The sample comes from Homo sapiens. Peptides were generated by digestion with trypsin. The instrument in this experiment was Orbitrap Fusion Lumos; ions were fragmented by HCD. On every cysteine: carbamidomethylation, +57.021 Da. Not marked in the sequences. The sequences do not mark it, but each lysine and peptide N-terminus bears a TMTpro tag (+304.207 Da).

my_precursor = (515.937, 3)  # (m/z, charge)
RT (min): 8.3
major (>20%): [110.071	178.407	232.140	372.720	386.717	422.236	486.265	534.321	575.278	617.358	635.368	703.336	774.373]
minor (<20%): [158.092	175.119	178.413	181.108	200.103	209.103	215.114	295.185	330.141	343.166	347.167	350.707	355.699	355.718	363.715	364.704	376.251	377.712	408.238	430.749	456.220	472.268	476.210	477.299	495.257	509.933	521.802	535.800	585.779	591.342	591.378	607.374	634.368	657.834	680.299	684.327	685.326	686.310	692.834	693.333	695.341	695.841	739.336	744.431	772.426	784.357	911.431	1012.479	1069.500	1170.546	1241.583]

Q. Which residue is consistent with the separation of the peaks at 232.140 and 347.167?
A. Subtraction gives 115.027, which matches the residue mass of aspartate (D) (115.027).

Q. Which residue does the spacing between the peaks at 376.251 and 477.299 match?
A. The observed gap, 101.048, agrees with the residue mass of threonine (T), 101.048.

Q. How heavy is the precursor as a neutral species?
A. (m/z − 1.00728) × 3 = 1544.789 Da.

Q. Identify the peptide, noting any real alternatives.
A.
  ATGTHAQVEDGR (confidence 99%)

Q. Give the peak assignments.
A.
imm(H): 110.071
y1-NH3: 158.092
y1: 175.119
HA-CO internal: 181.108
AQ internal: 200.103
HA internal: 209.103
y2-NH3: 215.114
y2: 232.140
y3-NH3: 330.141
y6-H2O 2+: 343.166
y3: 347.167
b1: 376.251
b5-H2O 2+: 377.712
b5 2+: 386.717
b6 2+: 422.236
y8 2+: 456.220
y4: 476.210
b2: 477.299
b7 2+: 486.265
precursor-H2O 3+: 509.933
b3: 534.321
b8 2+: 535.800
y5: 575.278
y11 2+: 585.779
a4: 607.374
b4-H2O: 617.358
b4: 635.368
b10 2+: 657.834
y6-H2O: 685.326
y6-NH3: 686.310
y6: 703.336
a5: 744.431
b5: 772.426
y7: 774.373
y8: 911.431
y9: 1012.479
y10: 1069.500
y11: 1170.546

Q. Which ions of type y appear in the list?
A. y1, y2, y3, y4, y5, y6, y7, y8, y9, y10 and y11.